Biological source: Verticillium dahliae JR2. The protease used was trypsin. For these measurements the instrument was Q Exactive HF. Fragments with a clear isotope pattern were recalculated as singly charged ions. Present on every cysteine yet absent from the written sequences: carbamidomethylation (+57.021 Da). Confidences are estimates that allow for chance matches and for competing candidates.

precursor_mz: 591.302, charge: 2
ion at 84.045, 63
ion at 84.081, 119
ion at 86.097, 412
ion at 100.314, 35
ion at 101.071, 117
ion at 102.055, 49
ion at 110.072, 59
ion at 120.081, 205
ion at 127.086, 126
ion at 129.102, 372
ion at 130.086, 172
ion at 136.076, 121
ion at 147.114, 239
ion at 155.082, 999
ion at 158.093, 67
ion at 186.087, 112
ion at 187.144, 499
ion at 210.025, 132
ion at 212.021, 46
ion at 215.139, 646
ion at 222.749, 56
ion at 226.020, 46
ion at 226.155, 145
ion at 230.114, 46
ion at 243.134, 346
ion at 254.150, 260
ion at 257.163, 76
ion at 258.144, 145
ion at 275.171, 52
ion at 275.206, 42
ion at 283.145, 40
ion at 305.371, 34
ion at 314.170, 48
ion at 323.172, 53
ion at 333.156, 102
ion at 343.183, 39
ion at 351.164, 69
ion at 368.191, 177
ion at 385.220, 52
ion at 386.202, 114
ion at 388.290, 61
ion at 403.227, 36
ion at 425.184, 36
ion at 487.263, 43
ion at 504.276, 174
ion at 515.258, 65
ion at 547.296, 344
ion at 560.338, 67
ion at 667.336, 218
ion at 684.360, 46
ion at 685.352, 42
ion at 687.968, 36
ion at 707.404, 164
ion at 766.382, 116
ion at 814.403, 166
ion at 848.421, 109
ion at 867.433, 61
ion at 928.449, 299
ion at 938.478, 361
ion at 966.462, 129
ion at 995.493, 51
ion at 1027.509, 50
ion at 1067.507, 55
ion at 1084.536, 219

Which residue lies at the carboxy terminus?
The residue is lysine (K).

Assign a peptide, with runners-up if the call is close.
1. PGVNFYTQQK 0.99

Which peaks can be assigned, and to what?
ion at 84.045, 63 imm Q-NH3
ion at 84.081, 119 imm K-NH3
ion at 86.097, 412 ?
ion at 100.314, 35 ?
ion at 101.071, 117 imm Q
ion at 102.055, 49 ?
ion at 110.072, 59 ?
ion at 120.081, 205 imm F
ion at 127.086, 126 a2
ion at 129.102, 372 y1-H2O
ion at 130.086, 172 y1-NH3
ion at 136.076, 121 imm Y
ion at 147.114, 239 y1
ion at 155.082, 999 b2
ion at 158.093, 67 ?
ion at 186.087, 112 ?
ion at 187.144, 499 ?
ion at 210.025, 132 ?
ion at 212.021, 46 ?
ion at 215.139, 646 ?
ion at 222.749, 56 ?
ion at 226.020, 46 ?
ion at 226.155, 145 a3
ion at 230.114, 46 internal-TQ
ion at 243.134, 346 ?
ion at 254.150, 260 b3
ion at 257.163, 76 ?
ion at 258.144, 145 y2-NH3
ion at 275.171, 52 y2
ion at 275.206, 42 ?
ion at 283.145, 40 ?
ion at 305.371, 34 ?
ion at 314.170, 48 ?
ion at 323.172, 53 ?
ion at 333.156, 102 ?
ion at 343.183, 39 ?
ion at 351.164, 69 b4-NH3
ion at 368.191, 177 b4
ion at 385.220, 52 y3-H2O
ion at 386.202, 114 y3-NH3
ion at 388.290, 61 ?
ion at 403.227, 36 y3
ion at 425.184, 36 ?
ion at 487.263, 43 a5
ion at 504.276, 174 y4
ion at 515.258, 65 b5
ion at 547.296, 344 ?
ion at 560.338, 67 ?
ion at 667.336, 218 y5
ion at 684.360, 46 ?
ion at 685.352, 42 ?
ion at 687.968, 36 ?
ion at 707.404, 164 ?
ion at 766.382, 116 ?
ion at 814.403, 166 y6
ion at 848.421, 109 ?
ion at 867.433, 61 ?
ion at 928.449, 299 y7
ion at 938.478, 361 ?
ion at 966.462, 129 ?
ion at 995.493, 51 ?
ion at 1027.509, 50 y8
ion at 1067.507, 55 y9-NH3
ion at 1084.536, 219 y9